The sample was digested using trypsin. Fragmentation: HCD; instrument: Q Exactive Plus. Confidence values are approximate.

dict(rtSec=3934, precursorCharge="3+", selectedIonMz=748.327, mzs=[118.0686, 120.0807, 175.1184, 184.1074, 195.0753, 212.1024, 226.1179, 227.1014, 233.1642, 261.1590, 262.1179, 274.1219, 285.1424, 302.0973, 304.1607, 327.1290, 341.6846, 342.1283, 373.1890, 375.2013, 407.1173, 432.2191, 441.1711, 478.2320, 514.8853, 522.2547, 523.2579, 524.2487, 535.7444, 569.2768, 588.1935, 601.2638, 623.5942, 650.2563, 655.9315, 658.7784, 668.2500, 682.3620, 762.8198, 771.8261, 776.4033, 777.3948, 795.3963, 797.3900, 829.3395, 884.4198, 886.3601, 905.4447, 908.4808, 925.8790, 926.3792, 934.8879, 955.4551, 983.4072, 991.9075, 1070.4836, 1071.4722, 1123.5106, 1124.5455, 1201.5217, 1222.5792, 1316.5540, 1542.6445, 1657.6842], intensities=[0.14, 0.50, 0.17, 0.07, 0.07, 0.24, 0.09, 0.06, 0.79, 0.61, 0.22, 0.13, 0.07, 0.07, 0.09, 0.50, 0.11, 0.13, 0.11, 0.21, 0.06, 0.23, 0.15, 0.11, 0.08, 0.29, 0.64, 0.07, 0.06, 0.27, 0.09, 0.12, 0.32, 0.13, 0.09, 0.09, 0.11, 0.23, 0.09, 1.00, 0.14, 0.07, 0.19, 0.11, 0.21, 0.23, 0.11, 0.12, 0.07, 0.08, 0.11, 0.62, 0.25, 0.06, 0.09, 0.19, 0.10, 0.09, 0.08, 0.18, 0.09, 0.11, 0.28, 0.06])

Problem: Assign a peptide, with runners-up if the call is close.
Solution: IFNPNDPEDMDASDLHQER (0.99)

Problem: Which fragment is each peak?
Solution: 771.8261 y13(2+) | 233.1642 a2 | 934.8879 y16(2+) | 261.1590 b2 | 327.1290 internal PND | 120.0807 imm(F) | 623.5942 y16(3+) | 1542.6445 y13 | 569.2768 y4 | 955.4551 y8 | 212.1024 internal NP | 884.4198 y7 | 682.3620 y5 | 432.2191 y3 | 262.1179 internal FN | 375.2013 b3 | 829.3395 y14(2+) | 1070.4836 y9 | 1201.5217 y10 | 175.1184 y1 | 441.1711 internal NPND | 342.1283 internal DPE | 601.2638 y10(2+) | 1316.5540 y11 | 797.3900 y6 | 926.3792 y16-NH3(2+) | 668.2500 internal PNDPED | 886.3601 y15(2+) | 478.2320 y8(2+) | 341.6846 y5(2+) | 304.1607 y2 | 588.1935 internal PEDMD | 658.7784 y11(2+) | 762.8198 y13-H2O(2+) | 991.9075 y17(2+) | 925.8790 y16-H2O(2+) | 184.1074 internal NP-CO | 285.1424 y4(2+) | 227.1014 internal PE | 535.7444 y9(2+) | 1657.6842 y14
Further peaks fit a co-eluting peptide: GEDADTLGLTGYER [z=2] - 302.0973 b3 | 524.2487 y4 | 795.3963 y7 | 908.4808 y8